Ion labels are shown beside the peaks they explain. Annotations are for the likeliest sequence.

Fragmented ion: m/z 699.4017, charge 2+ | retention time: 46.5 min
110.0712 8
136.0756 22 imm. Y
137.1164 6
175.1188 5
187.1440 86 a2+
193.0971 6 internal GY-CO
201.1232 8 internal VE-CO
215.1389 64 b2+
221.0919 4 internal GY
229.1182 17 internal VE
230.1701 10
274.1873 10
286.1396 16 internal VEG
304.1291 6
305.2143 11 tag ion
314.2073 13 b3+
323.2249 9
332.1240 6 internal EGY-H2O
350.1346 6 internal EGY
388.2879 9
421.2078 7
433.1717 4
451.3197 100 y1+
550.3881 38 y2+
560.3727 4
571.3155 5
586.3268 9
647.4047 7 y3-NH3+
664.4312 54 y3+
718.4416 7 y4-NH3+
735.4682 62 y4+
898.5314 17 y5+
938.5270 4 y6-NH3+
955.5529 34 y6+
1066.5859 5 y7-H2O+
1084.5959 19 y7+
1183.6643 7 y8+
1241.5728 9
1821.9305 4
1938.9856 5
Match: TIVEGYANVK[TMTpro]
Probability correct: 0.99
Mods: a TMTpro tag on K10; Matched intensity: 85%; Cleavages seen: 8 of 9; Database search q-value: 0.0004; Observed mass: 1396.789 Da

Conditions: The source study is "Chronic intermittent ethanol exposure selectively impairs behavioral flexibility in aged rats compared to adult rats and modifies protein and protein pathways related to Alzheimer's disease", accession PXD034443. The sample analysed here came from Rattus norvegicus. Recorded for this sample: material: hippocampus; time: young adult (8 weeks old at start); tmt mix: ethanol gavage and water gavage rats; fraction: 18. Proteolytic enzyme: trypsin. MS/MS acquired on Q Exactive HF.